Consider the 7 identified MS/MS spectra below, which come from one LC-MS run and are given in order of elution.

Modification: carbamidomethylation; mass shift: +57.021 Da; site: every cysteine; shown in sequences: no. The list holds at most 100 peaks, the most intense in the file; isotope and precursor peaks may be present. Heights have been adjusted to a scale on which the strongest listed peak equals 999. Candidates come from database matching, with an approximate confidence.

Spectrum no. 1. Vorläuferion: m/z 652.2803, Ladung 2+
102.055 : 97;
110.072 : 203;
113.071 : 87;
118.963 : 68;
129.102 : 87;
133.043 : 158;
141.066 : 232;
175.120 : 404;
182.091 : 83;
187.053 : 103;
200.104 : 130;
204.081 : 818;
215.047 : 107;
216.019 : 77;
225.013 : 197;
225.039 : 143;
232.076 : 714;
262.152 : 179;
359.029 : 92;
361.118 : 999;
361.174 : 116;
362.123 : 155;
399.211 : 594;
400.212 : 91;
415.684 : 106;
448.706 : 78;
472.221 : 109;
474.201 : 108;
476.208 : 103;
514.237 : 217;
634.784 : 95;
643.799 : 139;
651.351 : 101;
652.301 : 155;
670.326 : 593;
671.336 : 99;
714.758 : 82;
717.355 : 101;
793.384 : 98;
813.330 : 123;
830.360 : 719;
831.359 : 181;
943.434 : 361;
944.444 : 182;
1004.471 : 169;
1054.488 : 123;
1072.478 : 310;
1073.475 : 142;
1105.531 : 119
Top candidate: CAELCGVDHSR, 0.99
Theoretical neutral mass: 1302.5445 Da
Order taken from the database: C1-A2, G6-V7
Peak labels: imm(E) 102.055, imm(H) 110.072, a1 133.043, y1 175.120, a2 204.081, b2 232.076, y2 262.152, b3 361.118, b3 iso1 362.123, y3 399.211, y3 iso1 400.212, y7^2 415.684, y8^2 472.221, b4 474.201, y4 514.237, y6 670.326, y7-NH3 813.330, y7 830.360, y7 iso1 831.359, y8 943.434, y8 iso1 944.444, y9-H2O 1054.488, y9 1072.478, y9 iso1 1073.475

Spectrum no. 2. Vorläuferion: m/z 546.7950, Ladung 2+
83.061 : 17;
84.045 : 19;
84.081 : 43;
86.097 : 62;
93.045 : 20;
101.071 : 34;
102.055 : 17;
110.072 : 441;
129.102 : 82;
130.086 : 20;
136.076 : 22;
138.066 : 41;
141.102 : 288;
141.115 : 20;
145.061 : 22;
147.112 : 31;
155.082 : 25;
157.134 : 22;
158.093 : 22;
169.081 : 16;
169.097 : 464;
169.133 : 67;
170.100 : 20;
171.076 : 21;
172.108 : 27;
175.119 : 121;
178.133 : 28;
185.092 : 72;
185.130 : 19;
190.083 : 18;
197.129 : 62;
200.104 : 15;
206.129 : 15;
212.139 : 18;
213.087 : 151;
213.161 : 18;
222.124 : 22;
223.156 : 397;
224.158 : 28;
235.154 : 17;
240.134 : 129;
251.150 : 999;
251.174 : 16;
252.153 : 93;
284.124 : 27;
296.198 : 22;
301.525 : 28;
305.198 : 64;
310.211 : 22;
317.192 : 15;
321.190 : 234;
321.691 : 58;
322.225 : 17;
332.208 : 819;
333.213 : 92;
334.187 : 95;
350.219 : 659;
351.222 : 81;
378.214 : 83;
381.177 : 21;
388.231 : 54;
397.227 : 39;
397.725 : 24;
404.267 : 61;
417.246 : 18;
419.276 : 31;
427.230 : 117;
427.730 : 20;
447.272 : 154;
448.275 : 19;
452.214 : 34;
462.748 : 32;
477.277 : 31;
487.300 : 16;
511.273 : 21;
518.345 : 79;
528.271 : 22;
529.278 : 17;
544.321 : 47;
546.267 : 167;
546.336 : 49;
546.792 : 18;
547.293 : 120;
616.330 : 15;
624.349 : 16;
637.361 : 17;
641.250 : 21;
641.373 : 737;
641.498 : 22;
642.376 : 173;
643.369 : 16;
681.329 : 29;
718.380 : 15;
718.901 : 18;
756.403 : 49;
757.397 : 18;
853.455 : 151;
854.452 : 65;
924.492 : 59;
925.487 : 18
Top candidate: APAPDPGVAAAR, 0.99
Theoretical neutral mass: 1091.5724 Da
Order taken from the database: none
Peak labels: a2 141.102, y1-NH3 158.093, b2 169.097, b2 iso1 170.100, y1 175.119, a3 212.139, b3-H2O 222.124, b3 240.134, int. APD 284.124, y3 317.192, y7^2 321.190, y7^2 iso1 321.691, int. PAPD 381.177, y4 388.231, y9^2 427.230, y9^2 iso1 427.730, b5 452.214, y10^2 462.748, y5 487.300, y11^2 511.273, y6 544.321, p^2 546.792, y7-NH3 624.349, y7 641.373, y7 iso1 642.376, y8 756.403, y9 853.455, y9 iso1 854.452, y10 924.492

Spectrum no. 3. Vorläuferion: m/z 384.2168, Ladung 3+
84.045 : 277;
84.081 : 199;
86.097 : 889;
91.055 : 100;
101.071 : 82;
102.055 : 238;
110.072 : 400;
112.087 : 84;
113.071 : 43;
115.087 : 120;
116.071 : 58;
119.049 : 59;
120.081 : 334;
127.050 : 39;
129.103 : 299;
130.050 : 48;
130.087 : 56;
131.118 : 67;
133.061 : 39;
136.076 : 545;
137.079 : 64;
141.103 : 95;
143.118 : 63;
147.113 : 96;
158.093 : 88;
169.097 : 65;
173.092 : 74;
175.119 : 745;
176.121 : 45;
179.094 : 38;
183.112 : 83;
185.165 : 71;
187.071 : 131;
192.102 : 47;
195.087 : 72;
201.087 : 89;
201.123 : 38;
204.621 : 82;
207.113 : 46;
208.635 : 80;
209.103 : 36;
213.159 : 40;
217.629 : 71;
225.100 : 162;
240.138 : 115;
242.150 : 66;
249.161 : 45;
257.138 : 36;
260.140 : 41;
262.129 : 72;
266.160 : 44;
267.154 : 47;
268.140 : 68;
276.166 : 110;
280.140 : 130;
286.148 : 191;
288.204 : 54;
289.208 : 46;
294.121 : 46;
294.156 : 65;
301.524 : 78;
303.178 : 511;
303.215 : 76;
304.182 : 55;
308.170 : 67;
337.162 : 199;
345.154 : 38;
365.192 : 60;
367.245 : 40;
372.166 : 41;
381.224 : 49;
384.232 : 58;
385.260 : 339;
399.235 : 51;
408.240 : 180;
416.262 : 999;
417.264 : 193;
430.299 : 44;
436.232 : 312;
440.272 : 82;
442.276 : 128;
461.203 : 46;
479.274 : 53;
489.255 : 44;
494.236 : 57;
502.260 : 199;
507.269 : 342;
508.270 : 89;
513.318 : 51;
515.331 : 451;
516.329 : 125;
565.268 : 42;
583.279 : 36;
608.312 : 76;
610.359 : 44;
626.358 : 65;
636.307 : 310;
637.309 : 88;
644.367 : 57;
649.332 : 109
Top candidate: AAHGVAEVLQR, 0.99
Theoretical neutral mass: 1149.6255 Da
Order taken from the database: A1-H3
Peak labels: imm(E-H2O) 84.045, imm(L/I) 86.097, imm(Q) 101.071, imm(E) 102.055, imm(H) 110.072, imm(R-NH3) 112.087, a2 115.087, y1-NH3 158.093, int. AE-CO 173.092, y1 175.119, y1 iso1 176.121, int. VL-CO 185.165, int. HG 195.087, int. AE 201.087, y3^2 208.635, int. AH 209.103, int. VL 213.159, int. LQ 242.150, b3-H2O 262.129, b3 280.140, y2-NH3 286.148, int. HGV 294.156, y2 303.178, y2 iso1 304.182, b4 337.162, int. AHGV 365.192, y3-NH3 399.235, y3 416.262, y3 iso1 417.264, b5 436.232, a6 479.274, b6-H2O 489.255, b6 507.269, b6 iso1 508.270, y4 515.331, y4 iso1 516.329, a7 608.312, y5-H2O 626.358, b7 636.307, b7 iso1 637.309, y5 644.367

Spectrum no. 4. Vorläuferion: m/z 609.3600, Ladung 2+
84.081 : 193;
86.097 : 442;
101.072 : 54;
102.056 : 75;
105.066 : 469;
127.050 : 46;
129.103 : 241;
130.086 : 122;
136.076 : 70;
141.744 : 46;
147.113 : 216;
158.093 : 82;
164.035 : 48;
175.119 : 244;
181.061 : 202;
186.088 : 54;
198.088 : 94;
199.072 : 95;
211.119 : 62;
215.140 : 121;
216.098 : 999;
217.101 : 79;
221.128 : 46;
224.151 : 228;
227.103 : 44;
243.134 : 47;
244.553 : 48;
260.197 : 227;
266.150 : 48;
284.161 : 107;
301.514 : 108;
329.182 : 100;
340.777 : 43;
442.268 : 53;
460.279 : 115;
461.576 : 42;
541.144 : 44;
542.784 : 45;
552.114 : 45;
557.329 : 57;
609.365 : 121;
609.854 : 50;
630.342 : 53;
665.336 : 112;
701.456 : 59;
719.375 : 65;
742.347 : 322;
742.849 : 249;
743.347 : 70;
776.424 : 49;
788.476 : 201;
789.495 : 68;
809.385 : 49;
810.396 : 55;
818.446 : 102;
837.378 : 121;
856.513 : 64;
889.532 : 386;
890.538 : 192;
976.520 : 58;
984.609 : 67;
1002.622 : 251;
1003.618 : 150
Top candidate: SQLTSLKAELK, 0.99
Theoretical neutral mass: 1216.7027 Da
Order taken from the database: S1-Q2, T4-S5, A8-E9
Peak labels: imm(K-NH3) 84.081, imm(L/I) 86.097, imm(Q) 101.072, imm(E) 102.056, y1-H2O 129.103, y1-NH3 130.086, y1 147.113, b2-H2O 198.088, b2-NH3 199.072, int. LT 215.140, b2 216.098, b2 iso1 217.101, int. EL 243.134, y2 260.197, b3 329.182, y4-H2O 442.268, y4 460.279, y10-NH3^2 557.329, b6 630.342, y6 701.456, y8 889.532, y8 iso1 890.538, y9-H2O 984.609, y9 1002.622, y9 iso1 1003.618

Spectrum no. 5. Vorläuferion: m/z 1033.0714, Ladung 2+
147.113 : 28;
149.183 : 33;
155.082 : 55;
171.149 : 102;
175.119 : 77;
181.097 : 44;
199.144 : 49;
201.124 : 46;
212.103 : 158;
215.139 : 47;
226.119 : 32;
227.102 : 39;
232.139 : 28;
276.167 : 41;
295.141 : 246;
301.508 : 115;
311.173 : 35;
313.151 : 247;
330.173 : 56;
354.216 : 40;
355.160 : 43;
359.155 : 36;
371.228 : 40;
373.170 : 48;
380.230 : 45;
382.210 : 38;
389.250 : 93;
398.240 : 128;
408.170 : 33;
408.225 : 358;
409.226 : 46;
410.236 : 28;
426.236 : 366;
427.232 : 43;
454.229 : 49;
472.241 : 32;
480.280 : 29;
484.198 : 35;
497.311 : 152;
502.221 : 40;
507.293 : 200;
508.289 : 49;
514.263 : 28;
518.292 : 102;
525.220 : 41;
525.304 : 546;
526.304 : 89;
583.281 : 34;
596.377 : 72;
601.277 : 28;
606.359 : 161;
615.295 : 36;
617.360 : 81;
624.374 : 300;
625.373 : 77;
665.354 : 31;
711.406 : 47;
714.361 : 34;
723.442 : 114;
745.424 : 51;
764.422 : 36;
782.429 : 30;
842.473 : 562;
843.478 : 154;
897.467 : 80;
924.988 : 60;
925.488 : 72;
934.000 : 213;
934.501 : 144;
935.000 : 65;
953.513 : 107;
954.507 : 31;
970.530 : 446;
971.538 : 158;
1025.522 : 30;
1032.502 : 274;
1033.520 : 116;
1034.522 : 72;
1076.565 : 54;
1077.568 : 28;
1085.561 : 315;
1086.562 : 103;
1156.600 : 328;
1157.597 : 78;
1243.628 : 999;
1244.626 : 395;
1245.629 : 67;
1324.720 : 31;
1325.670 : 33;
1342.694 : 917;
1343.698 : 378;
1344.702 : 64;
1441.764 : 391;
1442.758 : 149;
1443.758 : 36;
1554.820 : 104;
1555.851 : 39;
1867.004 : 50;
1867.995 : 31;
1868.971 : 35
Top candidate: VVPGGTLVVSADQPGAVELTR, 0.99
Theoretical neutral mass: 2064.1215 Da
Order taken from the database: P3-G5, T6-L7, G15-A16
Peak labels: int. PG 155.082, a2 171.149, y1 175.119, b2 199.144, int. PGG 212.103, int. TL 215.139, int. QP 226.119, y2 276.167, int. VPGG 311.173, int. PGGT 313.151, int. GTLV 371.228, int. VSAD 373.170, y3 389.250, b5 410.236, int. PGGTL 426.236, int. PGAVE 454.229, y4 518.292, int. PGGTLV 525.304, int. PGGTLV iso1 526.304, a7 596.377, b7-H2O 606.359, y5 617.360, b7 624.374, b7 iso1 625.373, b8 723.442, y7 745.424, y8 842.473, y8 iso1 843.478, y19-H2O^2 924.988, y19-H2O^2 iso1 925.488, y19^2 934.000, y19^2 iso1 934.501, y19^2 iso2 935.000, y9-NH3 953.513, y9 970.530, y9 iso1 971.538, y10 1085.561, y10 iso1 1086.562, y11 1156.600, y11 iso1 1157.597, y12 1243.628, y12 iso1 1244.626, y12 iso2 1245.629, y13-NH3 1325.670, y13 1342.694, y13 iso1 1343.698, y13 iso2 1344.702, y14 1441.764, y14 iso1 1442.758, y14 iso2 1443.758, y19 1867.004, y19 iso1 1867.995

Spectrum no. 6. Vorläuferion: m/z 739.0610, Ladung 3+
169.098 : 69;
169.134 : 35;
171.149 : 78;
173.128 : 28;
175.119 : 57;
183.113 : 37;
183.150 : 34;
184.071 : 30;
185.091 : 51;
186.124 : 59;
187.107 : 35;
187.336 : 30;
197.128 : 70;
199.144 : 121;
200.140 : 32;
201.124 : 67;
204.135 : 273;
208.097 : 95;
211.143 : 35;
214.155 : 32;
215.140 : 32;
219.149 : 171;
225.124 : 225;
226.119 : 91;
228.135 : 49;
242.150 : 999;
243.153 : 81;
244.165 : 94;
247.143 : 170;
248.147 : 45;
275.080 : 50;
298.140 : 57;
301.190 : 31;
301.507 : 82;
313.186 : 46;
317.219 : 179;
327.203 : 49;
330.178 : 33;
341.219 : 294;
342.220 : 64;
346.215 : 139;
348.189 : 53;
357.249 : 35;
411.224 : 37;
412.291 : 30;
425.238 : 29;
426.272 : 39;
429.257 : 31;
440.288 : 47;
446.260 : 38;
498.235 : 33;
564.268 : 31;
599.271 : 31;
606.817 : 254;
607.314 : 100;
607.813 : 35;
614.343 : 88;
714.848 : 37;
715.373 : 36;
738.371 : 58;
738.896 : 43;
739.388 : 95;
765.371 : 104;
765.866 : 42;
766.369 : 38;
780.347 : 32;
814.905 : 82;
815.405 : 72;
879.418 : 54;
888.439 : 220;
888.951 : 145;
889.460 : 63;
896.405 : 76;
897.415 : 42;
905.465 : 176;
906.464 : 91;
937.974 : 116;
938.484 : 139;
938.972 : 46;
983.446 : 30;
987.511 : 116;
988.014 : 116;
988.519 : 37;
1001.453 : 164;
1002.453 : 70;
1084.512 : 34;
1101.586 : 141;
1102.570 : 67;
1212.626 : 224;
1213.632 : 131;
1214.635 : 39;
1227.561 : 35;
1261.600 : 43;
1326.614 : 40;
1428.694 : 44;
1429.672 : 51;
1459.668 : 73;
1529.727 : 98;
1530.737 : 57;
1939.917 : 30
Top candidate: LQVVFVTTDPERDTPAELGK, 0.99
Theoretical neutral mass: 2214.1532 Da
Order taken from the database: L1-Q2, T8-D9, P10-T14, P15-A16, G19-K20
Peak labels: int. PA 169.098, int. VV-CO 171.149, int. VT-CO 173.128, int. VT-H2O 183.113, y2-H2O 186.124, y2-NH3 187.107, int. VV 199.144, int. QV-CO 200.140, int. VT 201.124, y2 204.135, a2 214.155, int. VF-CO 219.149, b2-NH3 225.124, int. QV 228.135, b2 242.150, b2 iso1 243.153, int. VF 247.143, int. VF iso1 248.147, int. PAE 298.140, y3 317.219, int. QVV 327.203, int. FVT-H2O 330.178, b3 341.219, b3 iso1 342.220, int. VVF 346.215, int. FVT 348.189, int. PAEL 411.224, a4 412.291, b4 440.288, y4 446.260, y11^2 606.817, y11^2 iso1 607.314, y11^2 iso2 607.813, y6 614.343, y13^2 714.848, y14^2 765.371, y14^2 iso1 765.866, y14^2 iso2 766.369, y15^2 814.905, y15^2 iso1 815.405, y16^2 888.439, y17^2 937.974, y18^2 987.511, y18^2 iso1 988.014, y18^2 iso2 988.519, y11 1212.626, y11 iso1 1213.632, y11 iso2 1214.635, y13 1428.694, y14 1529.727, y14 iso1 1530.737

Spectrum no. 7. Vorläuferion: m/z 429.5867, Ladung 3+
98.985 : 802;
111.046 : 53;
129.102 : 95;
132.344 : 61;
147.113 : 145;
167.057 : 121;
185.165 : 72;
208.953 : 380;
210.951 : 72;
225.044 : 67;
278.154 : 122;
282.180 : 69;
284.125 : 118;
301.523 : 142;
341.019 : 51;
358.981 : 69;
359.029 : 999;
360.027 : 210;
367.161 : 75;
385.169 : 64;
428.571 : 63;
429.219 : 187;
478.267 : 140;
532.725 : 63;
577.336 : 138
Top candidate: LPADTVLVSLMK, 0.90
Theoretical neutral mass: 1285.7316 Da
Order taken from the database: L1-A3, D4-L7, S9-L10
Peak labels: y1-H2O 129.102, y1 147.113, y2 278.154, b3 282.180, y4 478.267, y5 577.336

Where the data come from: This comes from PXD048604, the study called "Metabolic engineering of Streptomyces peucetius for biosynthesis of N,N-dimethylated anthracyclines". organism=Streptomyces peucetius subsp. caesius. Protease used: trypsin. Fragment spectra were generated by HCD and measured on Q Exactive HF.